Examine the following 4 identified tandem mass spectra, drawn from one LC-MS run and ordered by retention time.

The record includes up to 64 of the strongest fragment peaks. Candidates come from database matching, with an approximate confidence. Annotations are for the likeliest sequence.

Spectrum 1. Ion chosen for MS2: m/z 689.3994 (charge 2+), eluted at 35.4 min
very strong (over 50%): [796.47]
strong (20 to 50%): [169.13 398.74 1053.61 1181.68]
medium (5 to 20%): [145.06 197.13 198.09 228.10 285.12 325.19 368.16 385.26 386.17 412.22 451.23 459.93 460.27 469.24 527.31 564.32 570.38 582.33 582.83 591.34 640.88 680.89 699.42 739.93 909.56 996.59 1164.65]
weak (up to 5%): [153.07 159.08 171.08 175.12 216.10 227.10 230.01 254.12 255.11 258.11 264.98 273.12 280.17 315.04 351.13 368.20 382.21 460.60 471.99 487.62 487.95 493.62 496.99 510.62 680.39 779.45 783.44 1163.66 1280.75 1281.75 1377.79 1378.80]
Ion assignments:
GS internal 145.06
a2+ 169.13
y1+ 175.12
b2+ 197.13
PE internal 227.10
QGS-H2O internal 255.11
QGS internal 273.12
b3+ 325.19
b4+ 382.21
y3+ 385.26
y7++ 398.74
PEGK internal 412.22
b5-H2O+ 451.23
b5+ 469.24
y10++ 527.31
b6-H2O+ 564.32
y5+ 570.38
b6+ 582.33
y11-NH3++ 582.83
y11++ 591.34
y12++ 640.88
prec-H2O++ 680.39
prec-NH3++ 680.89
y6+ 699.42
y7-NH3+ 779.45
y7+ 796.47
y8+ 909.56
y9+ 996.59
y10+ 1053.61
y11-H2O+ 1163.66
y11-NH3+ 1164.65
y11+ 1181.68
y12+ 1280.75
y12+ M+1 1281.75
prec+ 1377.79
prec+ M+1 1378.80
Putative peptide: PVQGSIPEGKPLR
Estimated probability: 99%
Other contenders: n/a
Modified residues: none | Chemical formula: C61H104N18O18 | Calculated mass: 1376.7776 Da | Intensity explained: 76% | Taxon: Homo sapiens | Observed mass: 1376.784 Da

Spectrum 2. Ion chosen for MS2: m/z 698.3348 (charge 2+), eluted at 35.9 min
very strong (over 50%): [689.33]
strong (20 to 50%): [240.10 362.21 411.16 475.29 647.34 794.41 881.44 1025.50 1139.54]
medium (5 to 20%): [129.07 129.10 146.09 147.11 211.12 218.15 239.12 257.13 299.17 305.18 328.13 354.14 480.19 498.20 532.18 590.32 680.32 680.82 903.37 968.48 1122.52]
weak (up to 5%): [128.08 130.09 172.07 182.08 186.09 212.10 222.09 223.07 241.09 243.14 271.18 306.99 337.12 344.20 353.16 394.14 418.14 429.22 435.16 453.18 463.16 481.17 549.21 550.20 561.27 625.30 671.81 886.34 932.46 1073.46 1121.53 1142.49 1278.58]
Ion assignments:
y1-H2O+ 129.10
y1-NH3+ 130.09
y1+ 147.11
NG internal 172.07
y2+ 218.15
b2-H2O+ 239.12
b2-NH3+ 240.10
b2+ 257.13
y3+ 305.18
y4-H2O+ 344.20
b3-H2O+ 353.16
b3-NH3+ 354.14
y4+ 362.21
b4-NH3+ 411.16
y5+ 475.29
b5-NH3+ 498.20
y12-H2O++ 561.27
y6+ 590.32
y13-H2O++ 625.30
y7+ 647.34
prec-H2O++ 689.33
y8+ 794.41
y9+ 881.44
b9-H2O+ 903.37
y10+ 968.48
y11+ 1025.50
b11-H2O+ 1073.46
y12-H2O+ 1121.53
y12-NH3+ 1122.52
y12+ 1139.54
Putative peptide: QQNGSSFGDLGSAK
Estimated probability: 99%
Other contenders: n/a
Modified residues: none | Chemical formula: C57H90N18O23 | Calculated mass: 1394.6426 Da | Intensity explained: 77% | Taxon: Homo sapiens | Observed mass: 1394.655 Da

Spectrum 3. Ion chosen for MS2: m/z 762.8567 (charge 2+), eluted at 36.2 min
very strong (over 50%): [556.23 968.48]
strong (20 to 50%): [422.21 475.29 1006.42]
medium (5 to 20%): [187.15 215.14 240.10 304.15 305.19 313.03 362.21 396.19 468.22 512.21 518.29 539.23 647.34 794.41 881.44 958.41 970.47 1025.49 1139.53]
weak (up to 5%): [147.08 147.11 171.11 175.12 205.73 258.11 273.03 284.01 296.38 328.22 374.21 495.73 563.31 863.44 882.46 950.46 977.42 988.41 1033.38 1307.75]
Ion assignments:
y1+ 147.11
LG internal 171.11
b2-H2O+ 240.10
b2+ 258.11
y3+ 305.19
y4+ 362.21
y5+ 475.29
b5-H2O+ 539.23
y7+ 647.34
y8+ 794.41
y9-H2O+ 863.44
y9+ 881.44
y10-H2O+ 950.46
y10+ 968.48
y11+ 1025.49
b10-NH3+ 1033.38
y12+ 1139.53
Putative peptide: Q[+0.9840]QQNGSSFGDLGSAK
Estimated probability: 90%
Other contenders: QQ[+0.9840]QNGSSFGDLGSAK (5%)
Localization is not certain.
Modified residues: deamidation on Q1 | Chemical formula: C62H97N19O26 | Calculated mass: 1523.6852 Da | Intensity explained: 47% | Taxon: Homo sapiens | Observed mass: 1523.699 Da

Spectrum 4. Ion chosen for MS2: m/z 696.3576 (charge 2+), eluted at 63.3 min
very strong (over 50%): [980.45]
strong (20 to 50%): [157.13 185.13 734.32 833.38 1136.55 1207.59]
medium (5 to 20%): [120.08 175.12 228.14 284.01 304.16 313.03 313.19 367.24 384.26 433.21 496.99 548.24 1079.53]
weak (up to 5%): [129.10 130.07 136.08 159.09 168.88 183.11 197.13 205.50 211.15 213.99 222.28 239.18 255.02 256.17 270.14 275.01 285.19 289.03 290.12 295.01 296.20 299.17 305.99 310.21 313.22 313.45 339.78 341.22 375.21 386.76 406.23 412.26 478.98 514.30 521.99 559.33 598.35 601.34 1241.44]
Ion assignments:
immonium F 120.08
a2+ 157.13
immonium W 159.09
y1+ 175.12
b2+ 185.13
AGV internal 228.14
b3+ 256.17
a4+ 285.19
y2+ 304.16
b4+ 313.19
LAGV internal 341.22
AGVF internal 375.21
a5+ 384.26
b5+ 412.26
y3+ 433.21
y4+ 548.24
b6+ 559.33
y5+ 734.32
y6+ 833.38
y7+ 980.45
y8+ 1079.53
y9+ 1136.55
y10+ 1207.59
Putative peptide: ALAGVFVWDEER
Estimated probability: 99%
Other contenders: n/a
Modified residues: none | Chemical formula: C64H94N16O19 | Calculated mass: 1390.6881 Da | Intensity explained: 78% | Taxon: Homo sapiens | Observed mass: 1390.701 Da

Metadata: The sample under study is from Homo sapiens. Fragmentation technique: HCD.